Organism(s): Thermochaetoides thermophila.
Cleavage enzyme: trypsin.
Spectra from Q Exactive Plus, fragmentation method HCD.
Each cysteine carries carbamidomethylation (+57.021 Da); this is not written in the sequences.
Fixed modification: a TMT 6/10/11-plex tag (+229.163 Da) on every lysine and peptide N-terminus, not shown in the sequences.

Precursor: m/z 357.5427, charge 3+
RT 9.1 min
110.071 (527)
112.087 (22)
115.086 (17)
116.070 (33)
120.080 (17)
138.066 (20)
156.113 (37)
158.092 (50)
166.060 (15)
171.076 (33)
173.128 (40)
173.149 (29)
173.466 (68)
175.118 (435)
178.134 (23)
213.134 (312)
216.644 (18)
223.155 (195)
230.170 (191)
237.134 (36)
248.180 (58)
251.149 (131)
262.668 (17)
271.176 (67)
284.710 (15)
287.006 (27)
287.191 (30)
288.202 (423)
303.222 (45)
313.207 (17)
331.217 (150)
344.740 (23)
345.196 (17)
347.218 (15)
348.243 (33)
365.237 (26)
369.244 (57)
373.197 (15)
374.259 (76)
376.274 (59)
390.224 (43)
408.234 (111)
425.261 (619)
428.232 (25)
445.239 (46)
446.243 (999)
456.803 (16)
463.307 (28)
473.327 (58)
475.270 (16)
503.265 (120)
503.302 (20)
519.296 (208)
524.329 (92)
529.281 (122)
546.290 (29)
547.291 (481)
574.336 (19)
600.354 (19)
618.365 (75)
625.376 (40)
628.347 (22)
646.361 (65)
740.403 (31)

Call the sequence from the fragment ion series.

Given a precursor m/z of 357.5427 and a charge of 3+, the neutral mass equals 1069.606 Da.

y series, C-terminal end first, starting from the mass of water plus a proton (19.018):
y1 175.118: +156.100 = R
y2 288.202: +113.084 = L/I
y3 425.261: +137.059 = H
y4 524.329: +99.068 = V
y5 625.376: +101.047 = T
y6 740.403: +115.027 = D
The whole peptide (MH+) lies 330.21 above the last y ion, matching T with the terminal +229.16

From the N-terminus, the b series, with one proton (1.007) as its origin:
b1 331.217: +330.210 = T with the terminal +229.16
b2 446.243: +115.026 = D
b3 547.291: +101.048 = T
b4 646.361: +99.070 = V
Gap from the last b ion to MH+ - H2O: 406.24 = an unresolved gap

Peptide matched to the spectrum: TDTVHIR, computed mass 1069.608 Da. Telling L from I takes more than these masses.

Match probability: 99%
Marked peaks:
175.118	y1
288.202	y2
425.261	y3
213.134	y3(2+)
524.329	y4
262.668	y4(2+)
625.376	y5
740.403	y6
331.217	b1
446.243	b2
547.291	b3
646.361	b4
158.092	y1-NH3
271.176	y2-NH3
408.234	y3-NH3
428.232	b2-H2O
529.281	b3-H2O
628.347	b4-H2O
303.222	a1
519.296	a3
618.365	a4
223.155	internal HI-CO
237.134	internal VH
251.149	internal HI
110.071	H immonium
112.087	R-NH3 immonium
230.170	whole tag